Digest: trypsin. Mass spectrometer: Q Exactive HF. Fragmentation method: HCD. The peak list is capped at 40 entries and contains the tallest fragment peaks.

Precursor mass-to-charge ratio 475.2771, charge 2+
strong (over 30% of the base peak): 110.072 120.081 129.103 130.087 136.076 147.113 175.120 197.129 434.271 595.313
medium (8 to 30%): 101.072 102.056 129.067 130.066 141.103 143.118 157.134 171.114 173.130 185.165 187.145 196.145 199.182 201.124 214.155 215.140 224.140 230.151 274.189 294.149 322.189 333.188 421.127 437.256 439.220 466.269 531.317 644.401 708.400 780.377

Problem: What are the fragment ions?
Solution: a1 at 101.072 | y1-H2O at 129.103 | y1-NH3 at 130.087 | y1 at 147.113 | a2 at 214.155 | b2-H2O at 224.140 | y2-CH4SO at 230.151 | y2 at 294.149 | precursor-H2O++ at 466.269 | y5-CH4SO at 531.317 | y5 at 595.313 | y6-CH4SO at 644.401 | y6 at 708.400

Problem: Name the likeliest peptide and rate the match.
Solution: QLLSTIM(ox)K
ID confidence: high, 99%

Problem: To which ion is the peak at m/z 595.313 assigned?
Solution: Ion y5 is the peak at m/z 595.313: the last 5 residues (STIMK), charge 1+.

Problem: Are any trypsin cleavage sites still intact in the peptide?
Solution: None were missed.